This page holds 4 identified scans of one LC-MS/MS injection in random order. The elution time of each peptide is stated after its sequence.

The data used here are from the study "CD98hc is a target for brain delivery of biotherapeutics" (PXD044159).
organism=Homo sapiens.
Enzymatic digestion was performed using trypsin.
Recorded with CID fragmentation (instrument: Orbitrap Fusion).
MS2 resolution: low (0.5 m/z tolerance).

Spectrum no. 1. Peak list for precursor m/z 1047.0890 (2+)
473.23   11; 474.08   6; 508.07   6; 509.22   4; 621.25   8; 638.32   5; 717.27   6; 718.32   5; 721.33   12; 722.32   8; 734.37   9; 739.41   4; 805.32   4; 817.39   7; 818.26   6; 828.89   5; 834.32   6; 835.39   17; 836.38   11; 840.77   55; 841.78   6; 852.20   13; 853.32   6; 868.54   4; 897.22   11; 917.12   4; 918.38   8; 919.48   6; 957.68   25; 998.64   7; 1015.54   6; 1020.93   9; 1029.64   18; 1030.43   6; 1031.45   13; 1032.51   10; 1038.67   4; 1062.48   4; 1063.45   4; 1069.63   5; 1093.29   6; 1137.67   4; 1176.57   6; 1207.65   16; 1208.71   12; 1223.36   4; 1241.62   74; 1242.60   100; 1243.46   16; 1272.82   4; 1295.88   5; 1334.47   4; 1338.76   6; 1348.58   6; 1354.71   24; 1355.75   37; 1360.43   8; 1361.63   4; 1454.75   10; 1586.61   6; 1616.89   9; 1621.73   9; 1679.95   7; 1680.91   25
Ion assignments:
473.23	y2
717.27	y4
918.38	y6
1031.45	y7
1241.62	y9
621.25	y9^2
1354.71	y10
1679.95	y13
840.77	y13^2
897.22	y14^2
739.41	b7
1062.48	b10
721.33	b7-H2O
834.32	b8-H2O
835.39	b8-NH3
836.38	b8-NH3+i
919.48	y6+i
1032.51	y7+i
Leading candidate: VNSLPEVLPILNSDEPK(tmt), 0.99
RT (min): 160.8

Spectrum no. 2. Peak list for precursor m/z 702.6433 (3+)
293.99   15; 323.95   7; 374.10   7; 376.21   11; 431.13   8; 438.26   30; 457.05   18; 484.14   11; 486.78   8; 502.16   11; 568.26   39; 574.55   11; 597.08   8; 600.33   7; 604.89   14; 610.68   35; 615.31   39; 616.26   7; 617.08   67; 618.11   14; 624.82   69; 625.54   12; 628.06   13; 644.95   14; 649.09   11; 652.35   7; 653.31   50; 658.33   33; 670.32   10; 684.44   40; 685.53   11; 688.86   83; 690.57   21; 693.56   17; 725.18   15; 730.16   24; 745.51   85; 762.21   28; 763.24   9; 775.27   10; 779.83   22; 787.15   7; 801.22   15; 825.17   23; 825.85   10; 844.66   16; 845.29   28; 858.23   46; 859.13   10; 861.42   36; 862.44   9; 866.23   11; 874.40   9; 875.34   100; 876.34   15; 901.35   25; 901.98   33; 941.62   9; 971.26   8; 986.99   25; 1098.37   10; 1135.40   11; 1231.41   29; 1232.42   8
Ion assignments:
293.99	y2
457.05	y3
617.08	y4
730.16	y5
801.22	y6
858.23	y7
971.26	y8
1231.41	y10
762.21	b5
875.34	b6
1135.40	b8
568.26	b8^2
624.82	b9^2
653.31	b10^2
688.86	b11^2
745.51	b12^2
825.17	b13^2
986.99	b15^2
618.11	y4+i
763.24	b5+i
859.13	y7+i
876.34	b6+i
1232.42	y10+i
Leading candidate: (tmt)-ADDC(cam)ALPYLGAIC(cam)YC(cam)D, 0.99
RT (min): 166.1

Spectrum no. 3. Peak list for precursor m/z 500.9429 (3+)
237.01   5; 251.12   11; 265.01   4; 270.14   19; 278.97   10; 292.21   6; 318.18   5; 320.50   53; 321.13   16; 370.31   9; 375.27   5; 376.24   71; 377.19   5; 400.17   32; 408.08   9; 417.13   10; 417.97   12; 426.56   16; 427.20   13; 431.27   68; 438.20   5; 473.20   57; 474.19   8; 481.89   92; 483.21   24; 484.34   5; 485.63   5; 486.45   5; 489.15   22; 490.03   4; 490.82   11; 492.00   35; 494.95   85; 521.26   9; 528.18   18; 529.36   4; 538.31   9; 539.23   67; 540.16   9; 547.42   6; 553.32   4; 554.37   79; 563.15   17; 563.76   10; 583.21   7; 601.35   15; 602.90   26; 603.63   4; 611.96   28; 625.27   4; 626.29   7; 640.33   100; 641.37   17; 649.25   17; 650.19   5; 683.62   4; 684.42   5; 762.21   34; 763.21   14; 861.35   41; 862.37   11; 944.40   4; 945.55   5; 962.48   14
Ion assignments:
376.24	y1
539.23	y2
270.14	y2^2
640.33	y3
370.31	y4^2
427.20	y5^2
490.82	y6^2
547.42	y7^2
611.96	y8^2
278.97	b2
408.08	b3
649.25	b5
762.21	b6
861.35	b7
431.27	b7^2
962.48	b8
481.89	b8^2
563.15	b9^2
538.31	y7-H2O^2
602.90	y8-H2O^2
684.42	y9-H2O^2
944.40	b8-H2O
554.37	b9-H2O^2
251.12	a2
521.26	b4 or y2-H2O
494.95	prec-H2O^3
377.19	y1+i
540.16	y2+i
641.37	y3+i
650.19	b5+i
763.21	b6+i
862.37	b7+i
Leading candidate: DYELQLVTYK(tmt), 0.99
RT (min): 118.3

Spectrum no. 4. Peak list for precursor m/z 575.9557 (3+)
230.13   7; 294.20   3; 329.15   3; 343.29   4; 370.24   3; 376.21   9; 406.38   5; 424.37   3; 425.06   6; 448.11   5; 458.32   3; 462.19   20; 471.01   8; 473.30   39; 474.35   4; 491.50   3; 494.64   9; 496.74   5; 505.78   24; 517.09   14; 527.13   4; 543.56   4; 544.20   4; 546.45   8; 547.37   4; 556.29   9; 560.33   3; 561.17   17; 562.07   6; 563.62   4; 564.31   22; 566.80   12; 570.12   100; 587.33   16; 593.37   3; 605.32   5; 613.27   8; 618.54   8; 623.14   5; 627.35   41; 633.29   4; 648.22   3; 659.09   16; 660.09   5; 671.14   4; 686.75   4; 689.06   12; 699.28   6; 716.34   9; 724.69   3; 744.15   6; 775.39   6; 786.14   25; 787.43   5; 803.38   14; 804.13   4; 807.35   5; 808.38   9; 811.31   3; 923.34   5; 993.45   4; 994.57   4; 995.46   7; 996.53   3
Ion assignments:
376.21	y1
473.30	y2
587.33	y3
716.34	y4
803.38	y5
471.01	y6^2
329.15	b3
623.14	b5
923.34	b7
505.78	b8^2
627.35	b10^2
605.32	b5-H2O
561.17	b9-H2O^2
474.35	y2+i
Leading candidate: RGDFFYHSENPK(tmt), 0.99
RT (min): 25.5